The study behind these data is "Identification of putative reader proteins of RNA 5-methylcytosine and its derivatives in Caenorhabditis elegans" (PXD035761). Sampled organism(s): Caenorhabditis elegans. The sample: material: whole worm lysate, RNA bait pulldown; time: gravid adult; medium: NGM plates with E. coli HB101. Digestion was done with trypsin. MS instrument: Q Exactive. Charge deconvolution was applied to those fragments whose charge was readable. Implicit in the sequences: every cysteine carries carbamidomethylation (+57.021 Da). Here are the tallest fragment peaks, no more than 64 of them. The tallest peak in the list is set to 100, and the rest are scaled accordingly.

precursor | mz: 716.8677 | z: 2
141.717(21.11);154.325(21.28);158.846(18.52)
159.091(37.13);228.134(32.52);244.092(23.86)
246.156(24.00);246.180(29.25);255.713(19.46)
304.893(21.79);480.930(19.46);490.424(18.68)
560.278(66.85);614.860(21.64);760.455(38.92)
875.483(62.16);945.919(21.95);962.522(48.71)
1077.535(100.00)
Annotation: b2 = 228.13, internal QD = 244.09, y2 = 246.18, y8 = 760.46, y9 = 875.48, y10 = 962.52, y11 = 1077.54
Candidate sequences: {"LNQDSN[Deamidated]ASVGSLVK": 0.90}
PTMs: deamidation on N6
Elemental formula: C59H101N17O24
Precursor mass error: +0.2 ppm
Cleavages seen: 6 of 13
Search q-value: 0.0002
Precursor neutral mass: 1431.721 Da
Order not shown by the fragments: L1-N2, A7-L12, V13-K14